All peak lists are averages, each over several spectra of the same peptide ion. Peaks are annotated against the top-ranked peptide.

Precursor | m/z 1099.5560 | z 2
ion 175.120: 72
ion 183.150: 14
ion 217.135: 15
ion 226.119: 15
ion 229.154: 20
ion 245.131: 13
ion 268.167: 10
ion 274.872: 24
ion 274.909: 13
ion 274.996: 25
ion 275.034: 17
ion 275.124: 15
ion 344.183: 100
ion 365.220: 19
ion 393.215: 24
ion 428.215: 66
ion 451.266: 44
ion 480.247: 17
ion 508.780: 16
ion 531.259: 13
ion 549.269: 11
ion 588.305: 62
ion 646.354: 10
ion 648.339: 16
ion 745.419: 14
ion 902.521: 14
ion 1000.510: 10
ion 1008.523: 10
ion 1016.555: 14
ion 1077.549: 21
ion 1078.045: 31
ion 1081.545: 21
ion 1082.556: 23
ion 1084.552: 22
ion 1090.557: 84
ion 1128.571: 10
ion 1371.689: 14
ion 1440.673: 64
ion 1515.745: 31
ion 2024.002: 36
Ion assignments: 175.120 -> y1 | 646.354 -> y5 | 745.419 -> y6 | 1016.555 -> y8 | 1008.523 -> y19^2+ | 393.215 -> b4 | 480.247 -> b5 | 2024.002 -> b20 | 1128.571 -> y9-17 | 1371.689 -> y12-17 | 1515.745 -> y14-17 | 549.269 -> b6-18 | 648.339 -> b7-18 | 365.220 -> a4 | 1090.557 -> precursor-18^2+
Putative IDs: {"Q(pyro)APISSVGSGSVEDRVTQLER": "90%"}
Molecular formula: C91H152N28O35 | Theoretical neutral mass: 2197.0975 Da | Bond coverage: 7 of 20 | Species: Escherichia coli | Residues the ladder does not order: Q1-A2, P3-I4, S6-E13, D14-R15, T17-E20

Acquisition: This sample is of Escherichia coli origin. Fragmentation | HCD.